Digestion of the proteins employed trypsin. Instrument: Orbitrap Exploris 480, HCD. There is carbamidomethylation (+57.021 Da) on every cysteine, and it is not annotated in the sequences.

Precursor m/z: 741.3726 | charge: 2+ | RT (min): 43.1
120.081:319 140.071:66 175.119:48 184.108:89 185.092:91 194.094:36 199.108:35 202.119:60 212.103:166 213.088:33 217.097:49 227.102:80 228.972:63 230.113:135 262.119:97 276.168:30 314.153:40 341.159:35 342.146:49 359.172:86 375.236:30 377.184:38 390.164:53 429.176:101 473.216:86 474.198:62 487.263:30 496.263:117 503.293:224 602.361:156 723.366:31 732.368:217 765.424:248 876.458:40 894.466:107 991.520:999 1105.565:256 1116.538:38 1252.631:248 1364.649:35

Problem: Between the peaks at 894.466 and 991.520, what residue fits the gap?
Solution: The match is proline (P): gap 97.054, residue mass 97.053.

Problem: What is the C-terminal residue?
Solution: Arginine, written R.

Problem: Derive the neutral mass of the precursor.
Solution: First m/z − 1.00728, then × 2: 1480.731 Da.

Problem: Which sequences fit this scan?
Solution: QTFNPEYVGAVTR
Probability correct: 99%

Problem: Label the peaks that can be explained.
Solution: y1 (175.119); y2 (276.168); y3 (375.236); y5 (503.293); y6 (602.361); y7 (765.424); y8 (894.466); y9 (991.520); y9²⁺ (496.263); y10 (1105.565); y11 (1252.631); b2 (230.113); b3 (377.184); y8-H2O (876.458); y9-H2O²⁺ (487.263); b2-H2O (212.103); b2-NH3 (213.088); b3-H2O (359.172); b4-H2O (473.216); b4-NH3 (474.198); a2 (202.119); p-H2O²⁺ (732.368); int(PE-CO) (199.108); int(PE) (227.102); int(FN) (262.119); int(PEY) (390.164); imm(F) (120.081)